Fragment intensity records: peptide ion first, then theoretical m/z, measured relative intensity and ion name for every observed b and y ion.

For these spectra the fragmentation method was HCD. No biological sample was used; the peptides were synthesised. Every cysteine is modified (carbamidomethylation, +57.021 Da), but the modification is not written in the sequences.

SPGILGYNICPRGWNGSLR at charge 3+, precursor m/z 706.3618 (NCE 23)
  (175.119 : 5) [y1]
  (185.092 : 66) [b2]
  (242.114 : 163) [b3]
  (355.198 : 300) [b4]
  (468.282 : 225) [b5]
  (521.781 : 21) [y9(2+)]
  (525.303 : 26) [b6]
  (546.299 : 5) [y5]
  (601.796 : 48) [y10(2+)]
  (658.338 : 36) [y11(2+)]
  (688.366 : 29) [b7]
  (715.359 : 83) [y12(2+)]
  (796.891 : 146) [y13(2+)]
  (802.409 : 8) [b8]
  (825.402 : 881) [y14(2+)]
  (881.944 : 999) [y15(2+)]
  (915.493 : 15) [b9]
  (938.486 : 75) [y16(2+)]
  (966.997 : 199) [y17(2+)]
  (1015.523 : 8) [y18(2+)]

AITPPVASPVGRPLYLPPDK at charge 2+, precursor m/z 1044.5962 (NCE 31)
  (147.113 : 34) [y1]
  (185.128 : 126) [b2]
  (286.176 : 56) [b3]
  (359.193 : 101) [y3]
  (456.245 : 832) [y4]
  (569.329 : 51) [y5]
  (579.350 : 32) [b6]
  (650.387 : 21) [b7]
  (676.390 : 20) [y12(2+)]
  (737.419 : 16) [b8]
  (804.959 : 18) [y15(2+)]
  (853.485 : 92) [y16(2+)]
  (902.012 : 999) [y17(2+)]
  (952.536 : 141) [y18(2+)]
  (1155.652 : 29) [y10]
  (1351.773 : 197) [y12]
  (1438.805 : 155) [y13]
  (1509.842 : 103) [y14]
  (1519.863 : 41) [b15]
  (1608.911 : 19) [y15]
  (1632.947 : 154) [b16]
  (1705.964 : 95) [y16]
  (1803.016 : 76) [y17]

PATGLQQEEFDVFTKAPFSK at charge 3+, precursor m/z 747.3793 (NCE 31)
  (147.113 : 142) [y1]
  (169.097 : 629) [b2]
  (234.145 : 316) [y2]
  (270.145 : 307) [b3]
  (327.166 : 223) [b4]
  (339.203 : 43) [y6(2+)]
  (381.213 : 75) [y3]
  (389.727 : 107) [y7(2+)]
  (440.250 : 291) [b5]
  (463.261 : 303) [y8(2+)]
  (478.266 : 999) [y4]
  (512.795 : 235) [y9(2+)]
  (549.303 : 521) [y5]
  (568.309 : 291) [b6]
  (570.308 : 92) [y10(2+)]
  (643.843 : 122) [y11(2+)]
  (677.398 : 279) [y6]
  (696.367 : 161) [b7]
  (708.364 : 87) [y12(2+)]
  (772.885 : 96) [y13(2+)]
  (778.446 : 546) [y7]
  (825.410 : 161) [b8]
  (836.914 : 114) [y14(2+)]
  (881.936 : 56) [b16(2+)]
  (900.944 : 131) [y15(2+)]
  (925.514 : 563) [y8]
  (954.453 : 258) [b9]
  (957.486 : 73) [y16(2+)]
  (985.997 : 192) [y17(2+)]
  (1024.583 : 164) [y9]
  (1036.520 : 289) [y18(2+)]
  (1072.039 : 149) [y19(2+)]
  (1101.521 : 43) [b10]
  (1139.609 : 161) [y10]
  (1216.548 : 383) [b11]
  (1286.678 : 99) [y11]
  (1315.616 : 88) [b12]
  (1415.721 : 73) [y12]
  (1462.685 : 24) [b13]
  (1544.763 : 56) [y13]
  (1672.822 : 26) [y14]

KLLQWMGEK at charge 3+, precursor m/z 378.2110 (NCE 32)
  (147.113 : 881) [y1]
  (242.186 : 120) [b2]
  (276.155 : 96) [y2]
  (333.177 : 999) [y3]
  (355.270 : 166) [b3]
  (464.217 : 558) [y4]
  (650.297 : 101) [y5]
  (669.408 : 59) [b5]

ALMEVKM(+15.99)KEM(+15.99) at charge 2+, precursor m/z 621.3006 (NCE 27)
  (166.053 : 282) [y1]
  (185.128 : 357) [b2]
  (295.096 : 87) [y2]
  (316.169 : 155) [b3]
  (349.664 : 15) [y5(2+)]
  (399.198 : 69) [y6(2+)]
  (423.191 : 110) [y3]
  (445.212 : 317) [b4]
  (463.720 : 147) [y7(2+)]
  (474.256 : 16) [b8(2+)]
  (529.240 : 999) [y8(2+)]
  (538.778 : 269) [b9(2+)]
  (544.280 : 178) [b5]
  (570.226 : 240) [y4]
  (585.782 : 293) [y9(2+)]
  (672.375 : 29) [b6]
  (698.321 : 480) [y5]
  (797.390 : 364) [y6]
  (819.410 : 44) [b7]
  (926.432 : 318) [y7]
  (947.505 : 84) [b8]
  (1057.473 : 358) [y8]
  (1076.548 : 131) [b9]

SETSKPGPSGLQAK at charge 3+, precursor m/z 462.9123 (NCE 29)
  (147.113 : 48) [y1]
  (217.082 : 457) [b2]
  (218.150 : 53) [y2]
  (258.661 : 3) [y5(2+)]
  (318.130 : 27) [b3]
  (346.208 : 25) [y3]
  (350.703 : 74) [y7(2+)]
  (379.214 : 10) [y8(2+)]
  (427.740 : 275) [y9(2+)]
  (459.293 : 17) [y4]
  (491.788 : 245) [y10(2+)]
  (516.314 : 71) [y5]
  (535.304 : 154) [y11(2+)]
  (585.828 : 890) [y12(2+)]
  (603.346 : 84) [y6]
  (650.349 : 59) [y13(2+)]
  (687.331 : 7) [b7]
  (700.399 : 89) [y7]
  (757.420 : 103) [y8]
  (854.473 : 999) [y9]
  (982.568 : 11) [y10]

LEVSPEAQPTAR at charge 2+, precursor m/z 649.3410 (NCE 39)
  (175.119 : 144) [y1]
  (243.134 : 999) [b2]
  (246.156 : 41) [y2]
  (342.202 : 72) [b3]
  (347.204 : 21) [y3]
  (429.234 : 20) [b4]
  (435.227 : 152) [y8(2+)]
  (444.257 : 446) [y4]
  (478.743 : 11) [y9(2+)]
  (572.315 : 113) [y5]
  (643.352 : 500) [y6]
  (772.395 : 218) [y7]
  (869.448 : 866) [y8]
  (956.480 : 445) [y9]
  (1055.548 : 270) [y10]
  (1184.591 : 28) [y11]